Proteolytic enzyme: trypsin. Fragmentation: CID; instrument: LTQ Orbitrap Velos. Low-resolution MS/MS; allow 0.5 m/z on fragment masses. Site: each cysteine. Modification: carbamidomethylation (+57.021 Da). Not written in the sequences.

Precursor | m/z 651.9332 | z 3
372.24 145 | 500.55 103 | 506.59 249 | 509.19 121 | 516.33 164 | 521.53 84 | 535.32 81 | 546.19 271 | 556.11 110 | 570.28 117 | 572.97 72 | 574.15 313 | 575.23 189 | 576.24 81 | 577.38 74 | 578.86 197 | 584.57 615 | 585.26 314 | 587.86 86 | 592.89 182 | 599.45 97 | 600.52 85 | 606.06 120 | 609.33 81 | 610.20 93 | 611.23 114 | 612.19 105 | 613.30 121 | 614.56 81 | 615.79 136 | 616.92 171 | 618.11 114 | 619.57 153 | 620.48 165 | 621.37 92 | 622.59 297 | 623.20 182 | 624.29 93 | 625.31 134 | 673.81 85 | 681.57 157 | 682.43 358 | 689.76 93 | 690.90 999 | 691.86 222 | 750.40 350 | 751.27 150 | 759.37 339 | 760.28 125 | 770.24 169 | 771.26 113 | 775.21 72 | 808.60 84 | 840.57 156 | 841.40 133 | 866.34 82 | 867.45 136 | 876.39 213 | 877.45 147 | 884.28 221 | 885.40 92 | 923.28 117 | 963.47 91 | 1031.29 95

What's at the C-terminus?
Lysine, i.e. K.

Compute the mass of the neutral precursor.
1952.778 Da [(m/z − 1.00728) × 3].

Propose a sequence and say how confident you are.
SDAYHPDHFNCTHCGK[Label:13C(6)15N(2)] (0.99)

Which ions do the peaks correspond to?
- 372.24: y3
- 509.19: y4
- 516.33: y8^2+
- 556.11: b5-H2O
- 574.15: b5
- 584.57: y9^2+ or y14^3+
- 592.89: b10^2+
- 610.20: y5
- 690.90: y11^2+
- 750.40: y12-H2O^2+
- 759.37: y12^2+
- 770.24: y6
- 866.34: y7-H2O
- 876.39: y14^2+
- 884.28: y7
- 885.40: y7 iso1
- 923.28: b8
- 1031.29: y8

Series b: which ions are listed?
b5, b8 and b10.

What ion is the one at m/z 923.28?
The peak at m/z 923.28 comes from b8, that is, the first 8 residues (SDAYHPDH), charge 1+.

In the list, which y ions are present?
y3, y4, y5, y6, y7, y8, y11, y12 and y14.